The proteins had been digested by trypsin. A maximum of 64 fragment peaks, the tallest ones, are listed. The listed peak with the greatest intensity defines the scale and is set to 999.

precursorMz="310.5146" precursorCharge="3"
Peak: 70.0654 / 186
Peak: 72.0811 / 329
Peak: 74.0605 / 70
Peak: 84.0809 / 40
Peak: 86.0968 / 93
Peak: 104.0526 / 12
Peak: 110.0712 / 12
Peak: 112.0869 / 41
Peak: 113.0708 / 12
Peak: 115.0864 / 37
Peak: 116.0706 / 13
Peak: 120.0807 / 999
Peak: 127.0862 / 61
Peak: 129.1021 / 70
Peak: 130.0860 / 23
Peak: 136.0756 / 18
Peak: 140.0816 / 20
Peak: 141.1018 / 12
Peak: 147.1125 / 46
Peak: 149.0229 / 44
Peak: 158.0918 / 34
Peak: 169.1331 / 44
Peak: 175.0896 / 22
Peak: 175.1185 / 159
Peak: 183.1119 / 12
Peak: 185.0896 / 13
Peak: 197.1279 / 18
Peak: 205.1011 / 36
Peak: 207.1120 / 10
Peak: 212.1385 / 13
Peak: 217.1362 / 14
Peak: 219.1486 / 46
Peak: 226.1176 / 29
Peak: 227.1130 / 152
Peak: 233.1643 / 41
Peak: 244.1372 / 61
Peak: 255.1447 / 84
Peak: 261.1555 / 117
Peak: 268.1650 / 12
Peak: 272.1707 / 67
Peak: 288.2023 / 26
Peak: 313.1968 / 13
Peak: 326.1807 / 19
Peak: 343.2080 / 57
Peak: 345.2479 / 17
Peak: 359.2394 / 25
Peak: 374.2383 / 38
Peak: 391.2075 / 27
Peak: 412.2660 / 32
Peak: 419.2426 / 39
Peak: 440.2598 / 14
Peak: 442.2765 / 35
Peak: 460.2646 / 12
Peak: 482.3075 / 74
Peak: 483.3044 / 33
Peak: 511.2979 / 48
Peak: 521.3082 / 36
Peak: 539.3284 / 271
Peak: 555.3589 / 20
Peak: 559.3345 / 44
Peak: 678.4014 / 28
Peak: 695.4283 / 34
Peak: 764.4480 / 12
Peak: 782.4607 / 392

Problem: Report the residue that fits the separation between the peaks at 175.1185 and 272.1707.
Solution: The gap amounts to 97.0522; the matching residue is proline (P) at residue mass 97.0528.

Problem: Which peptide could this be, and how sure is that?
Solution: FSRPVAPR
Chance of being right: 0.99
Could also be: none close

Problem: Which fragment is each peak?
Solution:
175.1185  y1
272.1707  y2
343.2080  y3
442.2765  y4
539.3284  y5
695.4283  y6
782.4607  y7
391.2075  b3
158.0918  y1-NH3
255.1447  y2-NH3
326.1807  y3-NH3
678.4014  y6-NH3
764.4480  y7-H2O
207.1120  a2
169.1331  internal PV-CO
197.1279  internal PV
268.1650  internal PVA
440.2598  internal SRPV
70.0654  imm. P
72.0811  imm. V
112.0869  imm. R-NH3
120.0807  imm. F

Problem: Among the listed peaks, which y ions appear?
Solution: y1, y2, y3, y4, y5, y6 and y7.

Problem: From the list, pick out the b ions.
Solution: b3.

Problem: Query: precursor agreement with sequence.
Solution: The m/z calculates to 310.5154, so the error is -2.5 ppm.